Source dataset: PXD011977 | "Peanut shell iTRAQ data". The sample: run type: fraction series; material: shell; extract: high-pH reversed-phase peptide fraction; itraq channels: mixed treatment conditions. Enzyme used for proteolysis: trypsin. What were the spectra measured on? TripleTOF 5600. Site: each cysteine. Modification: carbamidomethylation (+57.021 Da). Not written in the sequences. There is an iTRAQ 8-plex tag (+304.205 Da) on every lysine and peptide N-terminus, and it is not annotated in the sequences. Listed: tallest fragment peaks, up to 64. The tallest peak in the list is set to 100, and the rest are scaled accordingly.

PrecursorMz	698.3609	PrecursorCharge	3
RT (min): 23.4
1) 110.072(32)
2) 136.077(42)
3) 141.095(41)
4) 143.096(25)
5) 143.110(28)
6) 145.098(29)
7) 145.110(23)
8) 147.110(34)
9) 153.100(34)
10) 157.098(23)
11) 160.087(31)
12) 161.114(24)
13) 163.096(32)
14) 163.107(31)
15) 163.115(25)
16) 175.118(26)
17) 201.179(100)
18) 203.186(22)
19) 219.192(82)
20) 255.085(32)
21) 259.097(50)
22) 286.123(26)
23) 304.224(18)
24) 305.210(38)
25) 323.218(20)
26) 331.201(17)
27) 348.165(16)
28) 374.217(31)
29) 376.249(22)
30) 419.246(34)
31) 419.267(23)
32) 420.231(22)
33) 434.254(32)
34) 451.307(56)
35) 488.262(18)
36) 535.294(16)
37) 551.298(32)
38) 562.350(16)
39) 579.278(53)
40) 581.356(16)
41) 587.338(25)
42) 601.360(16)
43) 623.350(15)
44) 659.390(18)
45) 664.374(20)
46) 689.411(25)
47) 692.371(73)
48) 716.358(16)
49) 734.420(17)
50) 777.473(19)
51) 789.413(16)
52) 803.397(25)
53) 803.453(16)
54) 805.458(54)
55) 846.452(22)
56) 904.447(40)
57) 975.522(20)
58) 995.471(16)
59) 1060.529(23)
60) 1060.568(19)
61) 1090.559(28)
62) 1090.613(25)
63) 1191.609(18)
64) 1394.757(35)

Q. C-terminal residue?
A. Arginine, written R.

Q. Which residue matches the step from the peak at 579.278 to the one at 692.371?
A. A residue mass of 113.084, that of leucine or isoleucine (L/I), matches the observed gap of 113.093.

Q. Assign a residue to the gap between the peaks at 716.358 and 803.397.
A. Gap: 87.039 | Match: serine (S) | Residue mass: 87.032

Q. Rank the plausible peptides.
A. NCLLPMGVTSENVAQR
Confidence in the match: very high, 99%

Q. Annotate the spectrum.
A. b3+ = 692.371, b4+ = 805.458, b2+ = 579.278, y8+ = 904.447, tag ion = 305.210, b1+ = 419.246, a2+ = 551.298, y3+ = 374.217, b7+ = 1090.559, y1+ = 175.118, internal PMG = 286.123, y7+ = 803.397, y10+ = 1060.529, a3+ = 664.374, y6+ = 716.358

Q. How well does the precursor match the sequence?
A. Calculated m/z: 698.3643; error: -4.9 ppm.

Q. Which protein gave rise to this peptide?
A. acetyl-CoA C-acyltransferase (PKT, A0A0R4UXQ1), residues 192 to 207; it is shared, with other genes numbering 2.

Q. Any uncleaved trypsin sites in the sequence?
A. No, none.

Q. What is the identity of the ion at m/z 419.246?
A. m/z 419.246 = b1+; the first residue (N), charge 1+.